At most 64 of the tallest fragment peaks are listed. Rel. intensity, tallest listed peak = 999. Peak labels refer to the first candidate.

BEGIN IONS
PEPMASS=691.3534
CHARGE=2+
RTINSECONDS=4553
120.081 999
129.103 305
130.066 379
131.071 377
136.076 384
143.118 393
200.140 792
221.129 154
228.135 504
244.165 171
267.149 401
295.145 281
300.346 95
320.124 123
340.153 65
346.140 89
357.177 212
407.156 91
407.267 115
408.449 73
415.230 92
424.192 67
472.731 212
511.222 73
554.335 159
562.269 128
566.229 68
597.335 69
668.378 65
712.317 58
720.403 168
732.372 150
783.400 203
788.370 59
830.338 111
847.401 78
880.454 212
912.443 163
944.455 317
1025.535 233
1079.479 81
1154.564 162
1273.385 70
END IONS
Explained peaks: 407.267 -> y3 +FIK, 554.335 -> y4 +F, 783.400 -> y6 +ND, 912.443 -> y7 +E, 1025.535 -> y8 +I, 1154.564 -> y9 +E, 228.135 -> b2 +NL, 357.177 -> b3 +E, 129.103 -> y1-H2O, 340.153 -> b3-NH3, 200.140 -> a2, 267.149 -> internal FF-CO, 295.145 -> internal FF, 120.081 -> Imm-F
Possible sequences: {"NLEIENDFFIK": "confident, 99%"}
PTMs: none
Mass error: -0.2 ppm
Matched intensity: 51%
Cleavages seen: 6 of 10
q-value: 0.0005
Neutral mass: 1380.692 Da

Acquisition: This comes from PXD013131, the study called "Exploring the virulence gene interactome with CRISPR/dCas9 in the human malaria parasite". The sample under study is from Plasmodium falciparum 3D7. Sample conditions: strain: 3D7. The peptides result from digestion with trypsin. Tandem mass spectra were obtained on Q Exactive HF-X by means of HCD fragmentation.